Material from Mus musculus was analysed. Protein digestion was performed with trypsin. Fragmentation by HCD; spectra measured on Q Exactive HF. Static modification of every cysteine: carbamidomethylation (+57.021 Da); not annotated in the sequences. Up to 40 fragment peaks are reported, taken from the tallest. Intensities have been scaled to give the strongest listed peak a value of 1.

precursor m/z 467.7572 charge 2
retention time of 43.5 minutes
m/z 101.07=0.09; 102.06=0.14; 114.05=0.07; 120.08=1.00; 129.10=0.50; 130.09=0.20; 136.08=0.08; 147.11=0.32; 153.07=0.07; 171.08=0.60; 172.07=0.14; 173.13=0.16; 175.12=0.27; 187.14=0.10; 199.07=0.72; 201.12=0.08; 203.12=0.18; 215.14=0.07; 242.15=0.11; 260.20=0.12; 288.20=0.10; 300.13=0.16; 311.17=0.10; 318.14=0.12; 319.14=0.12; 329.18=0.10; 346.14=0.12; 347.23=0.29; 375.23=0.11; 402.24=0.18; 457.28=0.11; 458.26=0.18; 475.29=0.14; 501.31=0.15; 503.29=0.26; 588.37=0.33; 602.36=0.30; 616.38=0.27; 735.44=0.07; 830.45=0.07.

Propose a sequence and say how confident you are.
VTVCQSLK (prob. 0.90)

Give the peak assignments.
129.10: y1-H2O
147.11: y1
347.23: y3
130.09: y1-NH3
458.26: y4-NH3
173.13: a2
475.29: y4
260.20: y2
457.28: y4-H2O
101.07: imm(Q)
201.12: b2

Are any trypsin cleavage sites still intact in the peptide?
There are none.

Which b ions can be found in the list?
b2.

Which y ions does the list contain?
y1, y2, y3 and y4.

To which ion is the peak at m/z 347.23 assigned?
m/z 347.23: y3, the last 3 residues (SLK), charge 1+.